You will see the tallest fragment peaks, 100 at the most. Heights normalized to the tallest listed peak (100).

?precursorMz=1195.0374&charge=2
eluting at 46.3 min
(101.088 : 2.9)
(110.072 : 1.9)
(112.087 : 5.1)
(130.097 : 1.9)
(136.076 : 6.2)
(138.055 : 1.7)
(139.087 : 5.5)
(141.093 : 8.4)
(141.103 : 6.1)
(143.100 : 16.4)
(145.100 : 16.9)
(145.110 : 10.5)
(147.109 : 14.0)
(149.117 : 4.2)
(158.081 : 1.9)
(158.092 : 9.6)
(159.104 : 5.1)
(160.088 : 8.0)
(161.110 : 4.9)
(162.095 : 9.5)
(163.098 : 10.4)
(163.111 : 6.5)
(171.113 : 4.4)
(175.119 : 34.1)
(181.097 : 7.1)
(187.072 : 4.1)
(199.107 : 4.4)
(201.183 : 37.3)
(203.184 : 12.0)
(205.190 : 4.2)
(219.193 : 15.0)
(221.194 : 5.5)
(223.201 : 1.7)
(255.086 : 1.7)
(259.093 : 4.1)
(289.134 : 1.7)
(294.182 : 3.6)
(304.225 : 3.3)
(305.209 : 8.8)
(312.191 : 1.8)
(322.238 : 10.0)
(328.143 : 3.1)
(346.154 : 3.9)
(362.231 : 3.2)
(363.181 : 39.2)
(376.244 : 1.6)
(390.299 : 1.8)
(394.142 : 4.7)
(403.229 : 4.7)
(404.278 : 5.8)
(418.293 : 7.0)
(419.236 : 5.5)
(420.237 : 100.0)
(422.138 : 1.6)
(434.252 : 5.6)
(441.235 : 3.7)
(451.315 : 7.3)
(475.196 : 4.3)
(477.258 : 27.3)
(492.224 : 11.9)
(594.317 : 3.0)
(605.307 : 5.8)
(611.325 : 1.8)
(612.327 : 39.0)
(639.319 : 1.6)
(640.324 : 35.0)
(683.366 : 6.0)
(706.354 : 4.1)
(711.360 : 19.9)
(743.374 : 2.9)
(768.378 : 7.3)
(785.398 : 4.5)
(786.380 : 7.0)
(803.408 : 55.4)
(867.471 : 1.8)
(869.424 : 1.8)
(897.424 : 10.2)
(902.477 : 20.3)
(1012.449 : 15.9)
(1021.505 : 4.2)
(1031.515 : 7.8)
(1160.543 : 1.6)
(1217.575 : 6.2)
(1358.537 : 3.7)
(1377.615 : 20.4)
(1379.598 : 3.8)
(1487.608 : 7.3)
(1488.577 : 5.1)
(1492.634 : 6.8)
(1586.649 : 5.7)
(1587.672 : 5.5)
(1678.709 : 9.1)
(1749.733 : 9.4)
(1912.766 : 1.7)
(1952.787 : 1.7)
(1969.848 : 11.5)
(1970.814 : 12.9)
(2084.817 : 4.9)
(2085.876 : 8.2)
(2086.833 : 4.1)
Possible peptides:
  [iTRAQ8plex]-DGYAGEDC[Carbamidomethyl]GEEVPTIEGMR: 99%
Calculated mass: 2388.0516 Da
Precursor error: +3.6 ppm
Bonds covered: 17 of 18
Protein: Tenascin-X (TNXB, P22105)
Species: Homo sapiens
Neutral mass: 2388.060 Da
Annotation: 175.12 -> y1; 363.18 -> y3; 492.22 -> y4; 605.31 -> y5; 706.35 -> y6; 803.41 -> y7; 902.48 -> y8; 1031.52 -> y9; 1160.54 -> y10; 1217.58 -> y11; 1377.62 -> y12; 1492.63 -> y13; 1678.71 -> y15; 1749.73 -> y16; 1969.85 -> y18; 420.24 -> b1; 477.26 -> b2; 640.32 -> b3; 711.36 -> b4; 768.38 -> b5; 897.42 -> b6; 1012.45 -> b7; 1358.54 -> b10; 1487.61 -> b11; 1586.65 -> b12; 158.09 -> y1-NH3; 289.13 -> y2-NH3; 346.15 -> y3-NH3; 475.20 -> y4-NH3; 785.40 -> y7-H2O; 786.38 -> y7-NH3; 1952.79 -> y18-NH3; 612.33 -> a3; 683.37 -> a4; 869.42 -> a6; 171.11 -> internal PT-CO; 181.10 -> internal PT-H2O; 187.07 -> internal GE; 199.11 -> internal PT; 259.09 -> internal EE; 294.18 -> internal PTI-H2O; 312.19 -> internal PTI; 441.24 -> internal PTIE; 112.09 -> imm R-NH3; 136.08 -> imm Y; 305.21 -> cleaved tag

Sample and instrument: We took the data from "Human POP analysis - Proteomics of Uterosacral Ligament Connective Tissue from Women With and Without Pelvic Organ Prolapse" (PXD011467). Source organism: Homo sapiens. Recorded for this sample: material: uterosacral ligament connective tissue. The sample was digested using trypsin. Spectra from Q Exactive.